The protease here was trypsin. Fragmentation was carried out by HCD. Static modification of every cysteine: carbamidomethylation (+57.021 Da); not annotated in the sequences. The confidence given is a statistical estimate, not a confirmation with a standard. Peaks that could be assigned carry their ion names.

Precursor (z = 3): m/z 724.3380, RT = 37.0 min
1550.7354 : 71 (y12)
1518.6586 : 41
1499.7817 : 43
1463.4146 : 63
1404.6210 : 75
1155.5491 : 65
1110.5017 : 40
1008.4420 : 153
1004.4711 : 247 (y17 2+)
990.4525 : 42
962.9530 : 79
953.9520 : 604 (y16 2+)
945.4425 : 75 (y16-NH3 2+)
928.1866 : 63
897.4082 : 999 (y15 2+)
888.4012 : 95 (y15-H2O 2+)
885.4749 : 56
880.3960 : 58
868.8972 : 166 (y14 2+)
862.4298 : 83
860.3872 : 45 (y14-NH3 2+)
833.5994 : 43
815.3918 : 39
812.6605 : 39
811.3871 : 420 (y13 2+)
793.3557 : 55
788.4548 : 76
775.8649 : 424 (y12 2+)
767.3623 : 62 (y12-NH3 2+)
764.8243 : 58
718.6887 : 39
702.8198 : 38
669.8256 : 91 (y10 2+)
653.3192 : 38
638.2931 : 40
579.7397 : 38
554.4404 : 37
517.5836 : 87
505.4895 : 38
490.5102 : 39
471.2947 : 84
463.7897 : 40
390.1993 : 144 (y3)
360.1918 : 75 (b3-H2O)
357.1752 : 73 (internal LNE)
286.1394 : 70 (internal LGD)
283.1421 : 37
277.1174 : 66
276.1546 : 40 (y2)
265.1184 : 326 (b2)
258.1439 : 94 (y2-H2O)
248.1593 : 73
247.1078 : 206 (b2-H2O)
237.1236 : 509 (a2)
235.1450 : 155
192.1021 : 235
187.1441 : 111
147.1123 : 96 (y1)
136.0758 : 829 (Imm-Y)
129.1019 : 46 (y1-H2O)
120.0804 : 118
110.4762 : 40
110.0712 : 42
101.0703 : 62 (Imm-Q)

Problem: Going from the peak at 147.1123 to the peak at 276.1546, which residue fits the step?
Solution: Measured gap 129.0423 versus residue mass 129.0426: a match to glutamate (E).

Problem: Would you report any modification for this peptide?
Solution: No modification to report.

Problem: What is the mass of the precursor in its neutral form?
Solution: Taking the proton mass 1.00728 off the m/z and then multiplying by 3 gives 2169.992 Da.

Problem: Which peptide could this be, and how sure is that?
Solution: YTLGDAPDYDRSQWLNEK, 99%

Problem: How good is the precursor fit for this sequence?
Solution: With a calculated m/z of 724.3395, the error comes to -2.1 ppm.

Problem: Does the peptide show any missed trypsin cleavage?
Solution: The enzyme failed to cut after R11, giving a count of 1.

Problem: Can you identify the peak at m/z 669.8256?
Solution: The ion at m/z 669.8256 is y10 2+, corresponding to the last 10 residues (YDRSQWLNEK), charge 2+.